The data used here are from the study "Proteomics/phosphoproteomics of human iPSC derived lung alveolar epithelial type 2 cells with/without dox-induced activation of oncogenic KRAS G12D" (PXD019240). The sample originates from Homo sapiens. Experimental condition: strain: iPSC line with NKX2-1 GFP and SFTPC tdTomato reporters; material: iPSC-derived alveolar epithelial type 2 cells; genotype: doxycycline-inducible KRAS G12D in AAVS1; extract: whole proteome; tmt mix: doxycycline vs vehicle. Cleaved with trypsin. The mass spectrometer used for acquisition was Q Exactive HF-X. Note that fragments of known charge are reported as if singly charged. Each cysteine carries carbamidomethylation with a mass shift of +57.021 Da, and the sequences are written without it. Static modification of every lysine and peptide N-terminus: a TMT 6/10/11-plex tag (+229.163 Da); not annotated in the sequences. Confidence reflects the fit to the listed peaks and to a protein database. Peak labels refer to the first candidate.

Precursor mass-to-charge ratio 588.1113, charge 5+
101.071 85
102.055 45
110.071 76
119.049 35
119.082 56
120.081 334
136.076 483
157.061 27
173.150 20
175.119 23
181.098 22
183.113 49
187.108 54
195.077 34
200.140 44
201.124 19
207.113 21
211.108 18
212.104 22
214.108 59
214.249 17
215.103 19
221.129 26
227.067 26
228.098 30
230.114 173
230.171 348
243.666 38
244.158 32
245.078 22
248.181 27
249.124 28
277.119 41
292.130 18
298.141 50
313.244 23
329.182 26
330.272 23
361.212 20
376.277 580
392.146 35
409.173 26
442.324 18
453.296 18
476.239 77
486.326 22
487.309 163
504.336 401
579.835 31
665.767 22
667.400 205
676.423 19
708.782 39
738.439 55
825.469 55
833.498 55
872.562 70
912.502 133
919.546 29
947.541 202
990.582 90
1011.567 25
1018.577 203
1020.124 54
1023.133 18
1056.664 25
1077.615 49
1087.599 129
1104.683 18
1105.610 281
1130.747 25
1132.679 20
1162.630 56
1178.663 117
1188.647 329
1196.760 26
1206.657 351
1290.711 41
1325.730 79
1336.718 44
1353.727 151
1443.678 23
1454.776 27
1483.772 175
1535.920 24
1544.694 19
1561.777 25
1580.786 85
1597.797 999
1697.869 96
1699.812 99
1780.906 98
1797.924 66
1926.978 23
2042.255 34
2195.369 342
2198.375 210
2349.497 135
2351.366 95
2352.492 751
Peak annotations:
376.28: y1 +K
504.34: y2 +Q
667.40: y3 +Y
738.44: y4 +A
825.47: y5 +S
912.50: y6 +S
1011.57: y7 +V
1454.78: y11
361.21: b1 +M
476.24: b2 +D
833.50: b3 +K
947.54: b4 +N
1018.58: b5 +A
1105.61: b6 +S
1206.66: b7 +T
1353.73: b8 +F
1597.80: b10 +ED
1797.92: b12 +VT
486.33: y2-H2O
487.31: y2-NH3
244.16: y2-NH3(2+)
1087.60: b6-H2O
1188.65: b7-H2O
919.55: a4
990.58: a5
1077.62: a6
1178.66: a7
1325.73: a8
183.11: int. VT-H2O
187.11: int. VS
201.12: int. VT
212.10: int. TQ-H2O
215.10: int. DV
221.13: int. TF-CO
227.07: int. ED-H2O
230.11: int. TQ
245.08: int. ED
249.12: int. TF
277.12: int. FE
292.13: int. YQ
329.18: int. VTQ
392.15: int. FED
409.17: int. SSAY
101.07: Q immonium
102.06: E immonium
120.08: F immonium
136.08: Y immonium
230.17: tag ion
Suggested sequence: MDKNASTFEDVTQVSSAYQK
Chance of being right: 99%
Chemical formula: C119[13C]12H209N28[15N]3O42S; Intensity explained: 67%; Cleavages seen: 18 of 19; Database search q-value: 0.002; Species: Homo sapiens; Observed mass: 2935.520 Da; Order not fixed by the main ion series: V11-T12